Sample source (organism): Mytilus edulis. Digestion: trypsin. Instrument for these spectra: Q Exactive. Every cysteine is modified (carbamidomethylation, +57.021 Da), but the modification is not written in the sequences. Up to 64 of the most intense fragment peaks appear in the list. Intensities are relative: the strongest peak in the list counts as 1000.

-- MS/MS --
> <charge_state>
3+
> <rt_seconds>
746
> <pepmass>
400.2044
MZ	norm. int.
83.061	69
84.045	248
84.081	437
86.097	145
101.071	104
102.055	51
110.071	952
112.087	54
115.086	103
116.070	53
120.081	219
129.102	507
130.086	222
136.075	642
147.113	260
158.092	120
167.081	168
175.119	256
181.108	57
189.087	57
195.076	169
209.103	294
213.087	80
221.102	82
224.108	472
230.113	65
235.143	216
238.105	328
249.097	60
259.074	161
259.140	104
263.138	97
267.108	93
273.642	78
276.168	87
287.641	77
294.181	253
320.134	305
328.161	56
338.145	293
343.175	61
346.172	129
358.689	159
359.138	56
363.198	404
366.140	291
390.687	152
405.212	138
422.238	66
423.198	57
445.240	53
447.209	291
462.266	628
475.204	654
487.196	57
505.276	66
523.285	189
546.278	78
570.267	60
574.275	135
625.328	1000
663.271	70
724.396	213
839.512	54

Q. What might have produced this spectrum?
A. HAEHVYVSTR
How sure: 99%
Not ruled out: nothing close

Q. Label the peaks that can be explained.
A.
84.045  imm. E-H2O
102.055  imm. E
110.071  imm. H
112.087  imm. R-NH3
136.075  imm. Y
158.092  y1-NH3
175.119  y1
181.108  a2
189.087  internal ST
209.103  b2
235.143  internal VY-CO
238.105  b4++
249.097  internal EH-H2O
259.140  y2-NH3
263.138  internal VY
267.108  internal EH
276.168  y2
287.641  b5++
320.134  b3-H2O
338.145  b3
346.172  y3-NH3
363.198  y3
445.240  y4-NH3
447.209  a4
462.266  y4
475.204  b4
546.278  a5
574.275  b5
625.328  y5
724.396  y6

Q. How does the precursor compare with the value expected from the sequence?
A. That is an error of +1.9 ppm, since the calculated m/z is 400.2036.

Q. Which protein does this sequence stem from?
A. Flavin-containing monooxygenase (MEDL_14074, A0A8S3QUC0), residues 202 to 211.

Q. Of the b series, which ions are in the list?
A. b2, b3, b4 and b5.

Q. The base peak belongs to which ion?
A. The peak at m/z 625.328 is assigned to y5, which represents the last 5 residues (YVSTR), charge 1+.